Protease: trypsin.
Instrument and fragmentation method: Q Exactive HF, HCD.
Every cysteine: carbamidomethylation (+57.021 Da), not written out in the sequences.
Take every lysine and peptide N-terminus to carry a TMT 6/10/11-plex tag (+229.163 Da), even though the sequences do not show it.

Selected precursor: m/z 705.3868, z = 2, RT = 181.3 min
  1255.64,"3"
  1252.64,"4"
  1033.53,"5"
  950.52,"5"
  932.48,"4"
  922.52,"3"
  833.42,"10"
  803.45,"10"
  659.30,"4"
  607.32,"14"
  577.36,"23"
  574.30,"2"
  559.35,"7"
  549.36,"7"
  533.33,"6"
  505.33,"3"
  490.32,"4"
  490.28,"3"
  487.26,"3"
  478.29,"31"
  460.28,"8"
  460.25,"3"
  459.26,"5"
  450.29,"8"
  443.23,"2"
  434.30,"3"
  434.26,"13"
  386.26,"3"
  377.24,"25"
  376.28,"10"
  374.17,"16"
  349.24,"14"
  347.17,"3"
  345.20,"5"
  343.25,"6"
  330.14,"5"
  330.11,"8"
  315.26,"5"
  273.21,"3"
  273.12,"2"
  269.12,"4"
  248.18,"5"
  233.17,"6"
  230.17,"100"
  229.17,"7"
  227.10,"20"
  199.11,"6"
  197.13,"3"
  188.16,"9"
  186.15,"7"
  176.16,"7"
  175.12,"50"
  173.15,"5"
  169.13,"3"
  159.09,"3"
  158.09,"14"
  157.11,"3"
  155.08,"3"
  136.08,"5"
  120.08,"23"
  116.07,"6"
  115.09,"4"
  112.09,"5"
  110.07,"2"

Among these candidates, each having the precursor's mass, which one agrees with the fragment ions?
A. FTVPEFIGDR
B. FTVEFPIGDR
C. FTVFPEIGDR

A, i.e. FTVPEFIGDR.

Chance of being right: 0.99
Marked peaks: 230.17 = tag ion; 175.12 = y1+; 478.29 = b2+; 377.24 = b1+; 577.36 = b3+; 120.08 = immonium F; 227.10 = PE internal; 374.17 = PEF internal; 158.09 = y1-NH3+; 607.32 = y5+; 349.24 = a1+; 833.42 = y7+; 803.45 = b5+; 460.28 = b2-H2O+; 450.29 = a2+; 549.36 = a3+; 559.35 = b3-H2O+; 199.11 = PE-CO internal; 950.52 = b6+; 330.14 = y3-NH3+; 1033.53 = y9+; 112.09 = immonium R-NH3; 659.30 = PEFIGD internal; 932.48 = y8+; 922.52 = a6+; 169.13 = VP-CO internal; 197.13 = VP internal; 487.26 = PEFI internal; 157.11 = y1-H2O+; 347.17 = y3+; 460.25 = y4+; 273.12 = y2-NH3+; 443.23 = y4-NH3+